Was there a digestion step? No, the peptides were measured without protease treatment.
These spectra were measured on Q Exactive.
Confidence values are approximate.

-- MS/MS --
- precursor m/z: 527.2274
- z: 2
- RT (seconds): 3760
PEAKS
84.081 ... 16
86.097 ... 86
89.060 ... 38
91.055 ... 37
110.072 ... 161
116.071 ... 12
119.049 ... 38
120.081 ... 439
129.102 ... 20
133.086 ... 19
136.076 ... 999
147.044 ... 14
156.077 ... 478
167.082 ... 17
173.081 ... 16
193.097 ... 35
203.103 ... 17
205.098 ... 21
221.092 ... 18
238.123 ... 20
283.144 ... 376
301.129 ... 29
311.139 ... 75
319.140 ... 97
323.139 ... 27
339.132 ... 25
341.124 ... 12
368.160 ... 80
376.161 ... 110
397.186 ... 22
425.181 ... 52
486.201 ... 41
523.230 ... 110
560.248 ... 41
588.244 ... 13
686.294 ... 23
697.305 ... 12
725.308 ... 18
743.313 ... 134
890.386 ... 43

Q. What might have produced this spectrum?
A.
1. YFGYFGYH (very strong)

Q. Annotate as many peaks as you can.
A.
110.072  H immonium
120.081  F immonium
136.076  Y immonium
156.077  y1
193.097  int(GY-CO)
205.098  int(FG)
221.092  int(GY)
283.144  a2
301.129  y2-H2O
311.139  b2
319.140  y2
368.160  b3
376.161  y3
425.181  int(GYFG)
523.230  y4
686.294  y5
743.313  y6
890.386  y7